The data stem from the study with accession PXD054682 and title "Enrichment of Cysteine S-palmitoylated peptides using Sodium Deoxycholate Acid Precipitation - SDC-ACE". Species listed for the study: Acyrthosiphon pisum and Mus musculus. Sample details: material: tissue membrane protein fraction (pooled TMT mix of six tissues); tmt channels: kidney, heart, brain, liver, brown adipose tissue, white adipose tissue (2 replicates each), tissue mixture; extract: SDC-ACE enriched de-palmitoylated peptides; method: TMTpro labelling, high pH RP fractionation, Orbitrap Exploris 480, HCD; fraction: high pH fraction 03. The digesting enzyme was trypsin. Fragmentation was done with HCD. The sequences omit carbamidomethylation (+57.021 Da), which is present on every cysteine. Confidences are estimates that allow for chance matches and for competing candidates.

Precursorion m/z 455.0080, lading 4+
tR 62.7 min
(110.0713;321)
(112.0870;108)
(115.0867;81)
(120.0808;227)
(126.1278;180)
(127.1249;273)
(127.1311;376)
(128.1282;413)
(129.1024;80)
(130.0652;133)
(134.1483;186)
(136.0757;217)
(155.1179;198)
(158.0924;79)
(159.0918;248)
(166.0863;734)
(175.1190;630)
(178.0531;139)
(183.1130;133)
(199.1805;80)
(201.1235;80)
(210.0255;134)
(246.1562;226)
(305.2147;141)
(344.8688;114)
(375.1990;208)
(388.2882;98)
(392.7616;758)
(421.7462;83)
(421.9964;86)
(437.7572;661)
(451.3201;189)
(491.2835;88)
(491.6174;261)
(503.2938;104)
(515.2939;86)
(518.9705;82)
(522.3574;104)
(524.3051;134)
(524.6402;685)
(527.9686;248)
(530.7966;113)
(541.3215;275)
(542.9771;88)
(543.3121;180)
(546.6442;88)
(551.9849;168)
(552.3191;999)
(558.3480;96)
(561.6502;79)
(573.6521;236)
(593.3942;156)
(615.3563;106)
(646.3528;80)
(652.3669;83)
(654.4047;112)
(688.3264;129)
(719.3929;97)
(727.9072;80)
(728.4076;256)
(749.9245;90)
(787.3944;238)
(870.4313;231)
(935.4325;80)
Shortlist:
#1 VM(+15.99)VSRSEIDLLNIRR, probability 90%
Modifications: oxidation on M2 | Elemental formula: C76H137N25O24S | Precursor mass error: +2.2 ppm | Share of listed intensity explained: 19% | Bond coverage: 5 of 14 | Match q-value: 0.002 | Protein match: Annexin A6 (Anxa6, P14824) | Species: Mus musculus | Residues the ladder does not order: V1-M2, S4-D9, N12-R14
Assigned peaks: imm. R-NH3 (112.0870); y1-NH3 (158.0924); y1 (175.1190); b2-CH4SO (183.1130); y6^2 (392.7616); y12^3 (491.2835); y13^3 (524.3051); y4-NH3 (541.3215); y4 (558.3480); y5-NH3 (654.4047); y12-NH3^2 (727.9072)